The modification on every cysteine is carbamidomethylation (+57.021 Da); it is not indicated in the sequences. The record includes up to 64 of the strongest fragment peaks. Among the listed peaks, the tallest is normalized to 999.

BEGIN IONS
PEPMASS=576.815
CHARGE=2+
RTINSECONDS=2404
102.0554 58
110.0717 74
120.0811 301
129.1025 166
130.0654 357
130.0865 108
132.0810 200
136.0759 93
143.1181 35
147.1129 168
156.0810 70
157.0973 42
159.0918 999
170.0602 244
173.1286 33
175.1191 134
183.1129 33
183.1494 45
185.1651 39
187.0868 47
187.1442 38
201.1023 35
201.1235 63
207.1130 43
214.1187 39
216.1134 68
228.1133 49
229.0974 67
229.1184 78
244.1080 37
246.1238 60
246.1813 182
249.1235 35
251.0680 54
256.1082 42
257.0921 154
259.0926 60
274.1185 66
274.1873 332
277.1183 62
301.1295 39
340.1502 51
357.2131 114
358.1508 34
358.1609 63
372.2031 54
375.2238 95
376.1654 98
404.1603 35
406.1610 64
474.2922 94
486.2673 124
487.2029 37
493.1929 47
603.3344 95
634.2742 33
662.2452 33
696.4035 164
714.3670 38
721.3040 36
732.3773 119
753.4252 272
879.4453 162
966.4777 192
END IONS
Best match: VGGWGPIPDVR - secure, 99%
Modifications: none | Chemical formula: C53H81N15O14 | Explained intensity: 34% | Cleavages seen: 7 of 10 | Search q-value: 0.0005 | Neutral mass: 1151.615 Da | Residues the ladder does not order: V1-G2, P6-I7, P8-D9
Peak identities:
* 175.1191 = y1
* 274.1873 = y2
* 486.2673 = y4
* 696.4035 = y6
* 753.4252 = y7
* 157.0973 = b2
* 214.1187 = b3
* 129.1025 = a2
* 301.1295 = internal GGW
* 358.1508 = internal GGWG
* 159.0918 = immonium W

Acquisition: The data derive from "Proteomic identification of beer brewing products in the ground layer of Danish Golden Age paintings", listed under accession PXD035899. Sample conditions: material: painting ground layer (canvas). For digestion, trypsin was used. Instrument: Q Exactive HF, HCD.